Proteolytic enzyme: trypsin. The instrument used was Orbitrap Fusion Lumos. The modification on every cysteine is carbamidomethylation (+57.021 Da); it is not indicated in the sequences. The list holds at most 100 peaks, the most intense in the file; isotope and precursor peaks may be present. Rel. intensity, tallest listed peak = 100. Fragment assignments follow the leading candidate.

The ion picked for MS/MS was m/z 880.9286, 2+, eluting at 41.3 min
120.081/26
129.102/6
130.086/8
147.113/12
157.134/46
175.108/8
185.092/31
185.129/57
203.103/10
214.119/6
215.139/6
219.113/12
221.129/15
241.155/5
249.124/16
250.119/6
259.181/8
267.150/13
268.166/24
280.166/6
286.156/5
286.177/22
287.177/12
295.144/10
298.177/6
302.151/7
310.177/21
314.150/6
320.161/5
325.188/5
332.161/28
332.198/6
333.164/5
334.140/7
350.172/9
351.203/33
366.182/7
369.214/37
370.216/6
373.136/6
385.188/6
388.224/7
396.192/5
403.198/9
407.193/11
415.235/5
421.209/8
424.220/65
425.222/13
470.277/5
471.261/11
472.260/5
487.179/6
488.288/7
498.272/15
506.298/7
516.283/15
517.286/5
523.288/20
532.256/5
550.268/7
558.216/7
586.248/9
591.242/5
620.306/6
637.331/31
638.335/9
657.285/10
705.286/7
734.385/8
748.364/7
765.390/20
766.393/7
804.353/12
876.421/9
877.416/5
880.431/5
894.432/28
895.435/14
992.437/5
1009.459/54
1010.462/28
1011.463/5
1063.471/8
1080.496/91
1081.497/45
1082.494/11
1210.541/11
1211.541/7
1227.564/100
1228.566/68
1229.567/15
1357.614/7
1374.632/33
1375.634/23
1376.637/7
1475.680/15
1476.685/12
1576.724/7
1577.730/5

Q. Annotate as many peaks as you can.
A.
120.081 immonium F
129.102 y1-H2O
130.086 y1-NH3
147.113 y1
157.134 a2
175.108 int(TT-CO)
185.092 int(TT-H2O)
185.129 b2
203.103 int(TT)
214.119 int(NV)
215.139 int(LT)
219.113 int(FA)
221.129 int(TF-CO)
249.124 int(TF)
267.150 int(FF-CO)
268.166 b3-H2O
286.177 b3
295.144 int(FF)
310.177 y2
332.161 int(TTF-H2O)
333.164 int(TTF-H2O) isotope
334.140 int(FAD)
350.172 int(TTF)
366.182 int(FFA)
369.214 b4-H2O
370.216 b4-H2O isotope
373.136 int(DEQ)
396.192 int(TFF)
407.193 y3-NH3
424.220 y3
425.222 y3 isotope
487.179 int(DEQN)
516.283 b5-H2O
517.286 b5-H2O isotope
523.288 y4
620.306 y5-NH3
637.331 y5
638.335 y5 isotope
734.385 b7-H2O
748.364 y6-NH3
765.390 y6
766.393 y6 isotope
876.421 y7-H2O
894.432 y7
895.435 y7 isotope
992.437 y8-NH3
1009.459 y8
1010.462 y8 isotope
1011.463 y8 2nd isotope
1063.471 y9-NH3
1080.496 y9
1081.497 y9 isotope
1082.494 y9 2nd isotope
1210.541 y10-NH3
1211.541 y10-NH3 isotope
1227.564 y10
1228.566 y10 isotope
1229.567 y10 2nd isotope
1357.614 y11-NH3
1374.632 y11
1375.634 y11 isotope
1376.637 y11 2nd isotope
1475.680 y12
1476.685 y12 isotope
1576.724 y13
1577.730 y13 isotope

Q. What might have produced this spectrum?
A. ALTTFFADEQNVNYK, 0.99

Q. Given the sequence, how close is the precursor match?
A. Theoretical m/z = 880.9281, thus error = +0.5 ppm.

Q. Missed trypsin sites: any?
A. Count: 0.